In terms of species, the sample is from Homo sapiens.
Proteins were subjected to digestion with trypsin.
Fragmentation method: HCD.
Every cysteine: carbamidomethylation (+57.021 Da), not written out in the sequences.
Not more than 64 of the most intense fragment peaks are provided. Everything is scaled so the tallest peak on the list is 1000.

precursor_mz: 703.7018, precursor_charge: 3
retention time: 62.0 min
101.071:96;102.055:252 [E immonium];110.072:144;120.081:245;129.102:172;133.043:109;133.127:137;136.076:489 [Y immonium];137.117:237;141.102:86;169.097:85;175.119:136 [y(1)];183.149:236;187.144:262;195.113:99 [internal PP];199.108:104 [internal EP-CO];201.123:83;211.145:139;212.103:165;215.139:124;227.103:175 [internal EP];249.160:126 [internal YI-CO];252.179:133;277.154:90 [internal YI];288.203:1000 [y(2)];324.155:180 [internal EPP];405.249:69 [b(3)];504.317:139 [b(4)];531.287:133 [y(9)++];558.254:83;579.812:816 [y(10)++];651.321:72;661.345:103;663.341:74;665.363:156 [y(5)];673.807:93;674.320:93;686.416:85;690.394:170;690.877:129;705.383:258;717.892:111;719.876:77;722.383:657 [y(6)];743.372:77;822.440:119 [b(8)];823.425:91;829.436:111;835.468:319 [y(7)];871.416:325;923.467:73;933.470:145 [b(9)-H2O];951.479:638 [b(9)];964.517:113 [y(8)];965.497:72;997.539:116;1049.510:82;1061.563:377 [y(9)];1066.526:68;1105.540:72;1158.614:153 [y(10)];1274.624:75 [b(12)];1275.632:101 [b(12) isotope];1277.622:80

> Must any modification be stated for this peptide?
No, none to report.

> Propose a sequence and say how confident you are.
1) KYIVSSGSEPPELGYVDIR 0.99

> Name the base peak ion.
The signal at m/z 288.203 corresponds to y(2), namely the last 2 residues (IR), charge 1+.

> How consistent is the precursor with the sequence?
Calculated m/z: 703.7003; error: +2.2 ppm.